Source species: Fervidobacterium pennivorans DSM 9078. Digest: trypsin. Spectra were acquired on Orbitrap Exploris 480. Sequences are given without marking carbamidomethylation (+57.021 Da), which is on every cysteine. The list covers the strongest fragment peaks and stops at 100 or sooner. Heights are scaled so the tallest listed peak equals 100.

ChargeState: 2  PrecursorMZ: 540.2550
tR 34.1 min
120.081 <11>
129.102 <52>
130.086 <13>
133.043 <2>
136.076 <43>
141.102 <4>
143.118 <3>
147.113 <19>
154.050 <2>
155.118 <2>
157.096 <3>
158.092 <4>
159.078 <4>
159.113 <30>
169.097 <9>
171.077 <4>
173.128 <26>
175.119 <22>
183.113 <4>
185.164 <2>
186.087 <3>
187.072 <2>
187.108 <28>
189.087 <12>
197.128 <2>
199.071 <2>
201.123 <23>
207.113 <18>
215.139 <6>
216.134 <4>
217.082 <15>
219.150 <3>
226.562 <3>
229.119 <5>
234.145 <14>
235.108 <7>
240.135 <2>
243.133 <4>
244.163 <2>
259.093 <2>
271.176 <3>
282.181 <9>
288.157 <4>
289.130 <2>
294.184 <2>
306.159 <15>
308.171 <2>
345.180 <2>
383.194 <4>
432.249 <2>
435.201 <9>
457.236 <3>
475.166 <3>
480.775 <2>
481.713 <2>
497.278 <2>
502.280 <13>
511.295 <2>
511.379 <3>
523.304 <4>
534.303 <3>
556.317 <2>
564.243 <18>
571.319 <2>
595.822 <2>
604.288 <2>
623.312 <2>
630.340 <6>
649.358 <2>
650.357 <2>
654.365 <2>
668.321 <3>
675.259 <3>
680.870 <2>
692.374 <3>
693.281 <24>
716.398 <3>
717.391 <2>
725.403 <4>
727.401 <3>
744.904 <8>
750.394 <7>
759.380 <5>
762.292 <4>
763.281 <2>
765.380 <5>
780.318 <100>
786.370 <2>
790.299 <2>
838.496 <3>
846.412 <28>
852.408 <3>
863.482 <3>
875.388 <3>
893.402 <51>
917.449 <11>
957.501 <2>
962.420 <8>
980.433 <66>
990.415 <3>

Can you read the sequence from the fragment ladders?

For precursor m/z 540.2550 and charge 2+: neutral mass 1078.495 Da.

y fragments, read from the C-terminus, starting with one water and one proton (19.018):
y1 175.119: +156.101 = R
y2 306.159: +131.040 = M
y3 435.201: +129.042 = E
y4 564.243: +129.042 = E
y5 693.281: +129.038 = E
y6 780.318: +87.037 = S
y7 893.402: +113.084 = L/I
y8 980.433: +87.031 = S
Gap from the last y ion to MH+: 99.07 = V

The match is the peptide VSLSEEEMR. Its calculated mass is 1078.496 Da. The steps do not tell L from I, so the letters chosen there are not shown by the ladders.

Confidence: 0.99
Peaks accounted for:
mz,ion
175.119,y1
306.159,y2
435.201,y3
564.243,y4
693.281,y5
780.318,y6
893.402,y7
980.433,y8
187.108,b2
158.092,y1-NH3
289.130,y2-NH3
875.388,y7-H2O
962.420,y8-H2O
481.713,y8-H2O++
169.097,b2-H2O
282.181,b3-H2O
159.113,a2
173.128,SL-CO internal
183.113,SL-H2O internal
189.087,SE-CO internal
199.071,SE-H2O internal
201.123,SL internal
217.082,SE internal
259.093,EE internal
288.157,SLS internal
475.166,SEEE internal